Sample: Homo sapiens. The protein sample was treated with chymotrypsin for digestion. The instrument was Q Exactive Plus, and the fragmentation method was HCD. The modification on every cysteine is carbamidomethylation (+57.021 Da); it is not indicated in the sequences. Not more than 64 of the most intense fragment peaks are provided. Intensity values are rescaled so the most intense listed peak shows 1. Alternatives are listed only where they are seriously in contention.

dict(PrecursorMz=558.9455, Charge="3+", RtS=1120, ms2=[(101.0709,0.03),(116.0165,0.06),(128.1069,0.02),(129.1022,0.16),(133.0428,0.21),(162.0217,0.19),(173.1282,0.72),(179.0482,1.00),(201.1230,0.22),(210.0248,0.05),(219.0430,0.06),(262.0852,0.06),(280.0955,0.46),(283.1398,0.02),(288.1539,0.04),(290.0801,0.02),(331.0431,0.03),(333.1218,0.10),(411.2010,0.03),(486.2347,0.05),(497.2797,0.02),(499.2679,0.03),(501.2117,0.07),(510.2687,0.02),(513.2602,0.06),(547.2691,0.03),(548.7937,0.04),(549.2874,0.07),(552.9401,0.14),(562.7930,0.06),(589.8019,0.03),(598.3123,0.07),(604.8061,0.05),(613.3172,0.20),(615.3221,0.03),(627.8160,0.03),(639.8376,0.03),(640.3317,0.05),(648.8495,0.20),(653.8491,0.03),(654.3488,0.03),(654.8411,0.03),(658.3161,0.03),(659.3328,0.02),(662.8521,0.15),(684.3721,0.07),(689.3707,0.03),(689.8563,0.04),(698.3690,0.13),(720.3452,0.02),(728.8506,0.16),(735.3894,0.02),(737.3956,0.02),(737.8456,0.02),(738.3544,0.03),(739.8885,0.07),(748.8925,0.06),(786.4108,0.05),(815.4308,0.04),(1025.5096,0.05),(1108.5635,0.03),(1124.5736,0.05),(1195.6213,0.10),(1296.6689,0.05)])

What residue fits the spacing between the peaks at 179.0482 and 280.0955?
A difference of 101.0473 is observed; it matches threonine (T), residue mass 101.0477.

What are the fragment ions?
mz,ion
179.05,y1
173.13,a2
280.10,y2
201.12,b2
133.04,Imm-C(cam)
613.32,b11²⁺
728.85,y13-H2O²⁺
662.85,b12²⁺
552.94,precursor-H2O³⁺
698.37,b13²⁺
333.12,y3-H2O
739.89,b14-H2O²⁺
549.29,b10²⁺
262.09,y2-H2O
513.26,b5-H2O
748.89,b14²⁺
604.81,b11-NH3²⁺
689.86,b13-NH3²⁺
288.15,b3
815.43,b7
627.82,y11-H2O²⁺
654.35,b12-H2O²⁺ M+1
101.07,Imm-Q
689.37,b13-H2O²⁺
411.20,int(PGQQ)
653.85,b12-H2O²⁺
510.27,int(PGQQV)
659.33,b6
283.14,int(PGQ)

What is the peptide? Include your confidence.
SISDKQRPGQQVATC
Confidence: 99%

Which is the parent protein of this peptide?
Cold shock domain-containing protein E1 (CSDE1, O75534), residues 492 to 506.

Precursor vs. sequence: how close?
m/z (calc) = 558.9458; error = -0.5 ppm.

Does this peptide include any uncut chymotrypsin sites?
No missed cleavages.

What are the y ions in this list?
y1 and y2.